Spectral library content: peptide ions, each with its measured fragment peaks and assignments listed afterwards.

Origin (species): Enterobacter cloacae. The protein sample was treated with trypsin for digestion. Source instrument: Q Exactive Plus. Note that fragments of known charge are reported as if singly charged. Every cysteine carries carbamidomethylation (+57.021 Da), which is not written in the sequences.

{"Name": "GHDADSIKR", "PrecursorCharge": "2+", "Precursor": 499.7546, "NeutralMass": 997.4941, "mz_array": [70.07, 70.67, 72.08, 74.06, 84.05, 84.08, 86.10, 101.07, 110.07, 112.09, 113.07, 114.10, 115.09, 122.07, 129.10, 130.09, 131.32, 136.08, 138.07, 147.11, 150.07, 157.11, 158.09, 167.09, 175.12, 178.06, 195.09, 208.12, 213.60, 218.15, 223.16, 249.96, 251.15, 253.10, 258.16, 273.04, 281.09, 286.19, 288.72, 292.11, 303.22, 310.11, 343.20, 353.22, 441.23, 456.30, 473.24, 483.25, 491.77, 496.18, 503.33, 618.36, 647.15, 689.40, 727.34, 746.38, 786.42, 787.41, 804.42, 807.19, 860.46, 860.67, 941.49, 963.47], "intensity_array": [110, 65, 45, 35, 18, 118, 120, 38, 260, 60, 45, 17, 27, 53, 198, 43, 17, 27, 29, 64, 62, 21, 18, 343, 341, 250, 796, 22, 24, 102, 140, 18, 69, 42, 28, 28, 19, 27, 18, 61, 21, 154, 24, 50, 18, 73, 47, 54, 18, 19, 237, 104, 21, 329, 19, 35, 19, 38, 999, 18, 20, 18, 254, 509], "assignment": ["", "", "", "", "", "imm. K-NH3", "imm. L/I", "", "imm. H", "imm. R-NH3", "", "", "", "", "", "", "", "", "", "", "", "y1-H2O", "y1-NH3", "a2", "y1", "", "b2", "", "", "", "", "", "", "int(HD)", "", "", "", "y2-NH3", "", "b6(2+)", "y2", "b3", "", "", "", "", "", "", "", "b5", "y4", "y5", "", "y6", "", "", "y7-H2O", "", "y7", "", "", "", "y8", ""]}
Posterior probability: 99%